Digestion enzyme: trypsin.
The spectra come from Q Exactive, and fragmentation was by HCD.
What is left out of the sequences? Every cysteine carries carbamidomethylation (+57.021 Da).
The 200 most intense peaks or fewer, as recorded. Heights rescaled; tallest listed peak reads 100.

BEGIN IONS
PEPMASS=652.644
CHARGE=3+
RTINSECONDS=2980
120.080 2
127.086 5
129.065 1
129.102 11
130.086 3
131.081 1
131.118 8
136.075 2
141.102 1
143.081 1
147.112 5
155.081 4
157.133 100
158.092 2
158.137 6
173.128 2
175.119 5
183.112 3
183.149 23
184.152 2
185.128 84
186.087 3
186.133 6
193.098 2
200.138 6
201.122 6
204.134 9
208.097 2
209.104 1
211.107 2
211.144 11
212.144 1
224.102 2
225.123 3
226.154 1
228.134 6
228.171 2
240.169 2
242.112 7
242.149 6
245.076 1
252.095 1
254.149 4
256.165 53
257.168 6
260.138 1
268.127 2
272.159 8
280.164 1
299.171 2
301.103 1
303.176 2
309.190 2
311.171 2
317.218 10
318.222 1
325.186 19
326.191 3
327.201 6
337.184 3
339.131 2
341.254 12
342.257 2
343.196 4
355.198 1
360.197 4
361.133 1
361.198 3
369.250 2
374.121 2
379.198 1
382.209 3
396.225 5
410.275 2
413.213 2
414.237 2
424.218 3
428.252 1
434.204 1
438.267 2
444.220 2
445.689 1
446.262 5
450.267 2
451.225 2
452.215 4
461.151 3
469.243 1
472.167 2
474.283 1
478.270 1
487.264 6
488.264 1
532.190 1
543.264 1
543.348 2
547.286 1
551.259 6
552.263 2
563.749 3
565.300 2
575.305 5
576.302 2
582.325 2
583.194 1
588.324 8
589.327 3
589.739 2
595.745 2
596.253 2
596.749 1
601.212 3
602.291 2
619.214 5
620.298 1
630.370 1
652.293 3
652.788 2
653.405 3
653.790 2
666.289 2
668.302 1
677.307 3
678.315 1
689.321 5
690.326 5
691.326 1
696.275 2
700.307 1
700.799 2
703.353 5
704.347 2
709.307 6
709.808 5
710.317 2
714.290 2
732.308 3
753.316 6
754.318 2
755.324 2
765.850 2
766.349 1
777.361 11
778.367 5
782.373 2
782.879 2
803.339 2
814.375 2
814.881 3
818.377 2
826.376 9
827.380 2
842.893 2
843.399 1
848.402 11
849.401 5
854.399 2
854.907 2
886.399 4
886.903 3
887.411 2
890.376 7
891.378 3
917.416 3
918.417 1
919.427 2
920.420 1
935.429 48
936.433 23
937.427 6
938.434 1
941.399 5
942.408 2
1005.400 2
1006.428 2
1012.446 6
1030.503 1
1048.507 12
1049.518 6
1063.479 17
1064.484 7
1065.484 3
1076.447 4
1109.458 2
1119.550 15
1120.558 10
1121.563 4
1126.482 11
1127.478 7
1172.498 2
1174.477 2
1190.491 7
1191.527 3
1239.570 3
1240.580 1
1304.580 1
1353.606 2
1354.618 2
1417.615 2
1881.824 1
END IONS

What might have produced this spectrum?
ALSGPININADHSDTM(ox)GAR [very high]

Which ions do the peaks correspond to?
a2+ 157.133
y1-NH3+ 158.092
a2+ iso1 158.137
y1+ 175.119
b2+ 185.128
b2+ iso1 186.133
internal SGP-H2O 224.102
internal SGP 242.112
b3-H2O+ 254.149
b3+ 272.159
internal INA 299.171
y3+ 303.176
b4-H2O+ 311.171
internal PIN 325.186
internal PIN iso1 326.191
internal LSGP 355.198
internal GPIN 382.209
internal NINA 413.213
internal PINI 438.267
y8++ 445.689
y5-CH4SO+ 487.264
y5-CH4SO+ iso1 488.264
y5+ 551.259
y5+ iso1 552.263
y11-CH4SO++ 563.749
y11++ 595.745
y6-CH4SO+ 602.291
y6+ 666.289
y13-CH4SO++ 677.307
y7-CH4SO+ 689.321
y13-H2O++ 700.307
y13-NH3++ 700.799
y13++ 709.307
y13++ iso1 709.808
y7+ 753.316
y7+ iso1 754.318
y7+ iso2 755.324
y14++ 765.850
y14++ iso1 766.349
y15-CH4SO++ 782.373
y15-CH4SO++ iso1 782.879
y15++ 814.375
y15++ iso1 814.881
b16-H2O++ 818.377
y8-CH4SO+ 826.376
y8-CH4SO+ iso1 827.380
y16++ 842.893
y16++ iso1 843.399
y17-CH4SO++ 854.399
y17-CH4SO++ iso1 854.907
y17++ 886.399
y17++ iso1 886.903
y17++ iso2 887.411
y8+ 890.376
y8+ iso1 891.378
y9-CH4SO+ 941.399
y9-CH4SO+ iso1 942.408
y9+ 1005.400
y10-CH4SO+ 1012.446
y10+ 1076.447
y11-CH4SO+ 1126.482
y11-CH4SO+ iso1 1127.478
y11+ 1190.491
y12-CH4SO+ 1239.570
y12-CH4SO+ iso1 1240.580
y13-CH4SO+ 1353.606
y13-CH4SO+ iso1 1354.618
y13+ 1417.615
Apparently also in the isolation window: IAAISASDEEIGK, charge 2, m/z 652.34; its peaks: y1+ 147.112, y2+ 204.134, b3+ 256.165, y3+ 317.218, b4+ 369.250, y4+ 446.262, y5+ 575.305, y6+ 690.326, y7+ 777.361, y8+ 848.402, y9+ 935.429, y10+ 1048.507, y11+ 1119.550